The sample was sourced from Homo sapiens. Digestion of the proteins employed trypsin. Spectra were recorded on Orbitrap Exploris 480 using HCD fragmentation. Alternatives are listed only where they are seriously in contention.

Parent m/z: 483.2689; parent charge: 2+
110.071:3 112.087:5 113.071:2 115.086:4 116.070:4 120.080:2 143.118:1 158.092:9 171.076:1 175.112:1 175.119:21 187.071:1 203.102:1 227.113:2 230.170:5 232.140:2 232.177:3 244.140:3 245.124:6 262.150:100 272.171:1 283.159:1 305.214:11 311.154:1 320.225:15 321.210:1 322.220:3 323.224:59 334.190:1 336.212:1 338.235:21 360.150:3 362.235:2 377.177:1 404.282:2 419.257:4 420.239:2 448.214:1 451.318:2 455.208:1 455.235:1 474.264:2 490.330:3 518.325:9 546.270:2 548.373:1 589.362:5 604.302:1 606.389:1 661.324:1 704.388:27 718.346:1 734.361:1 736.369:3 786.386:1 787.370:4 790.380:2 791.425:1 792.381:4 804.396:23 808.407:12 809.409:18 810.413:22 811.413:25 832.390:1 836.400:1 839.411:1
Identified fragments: 175.119 = y1 | 262.150 = y2 | 377.177 = y3 | 448.214 = y4 | 604.302 = y6 | 362.235 = b1 | 419.257 = b2 | 518.325 = b3 | 589.362 = b4 | 704.388 = b5 | 791.425 = b6 | 158.092 = y1-NH3 | 244.140 = y2-H2O | 245.124 = y2-NH3 | 360.150 = y3-NH3 | 490.330 = a3 | 474.264 = prec-H2O(2+) | 187.071 = int AD | 112.087 = immonium R-NH3 | 305.214 = cleaved tag
ID: [+304.2071]-GGVADSR, 99%
Error: -3.1 ppm; Backbone bonds with an ion: 6 of 6; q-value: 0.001; Order taken from the database: none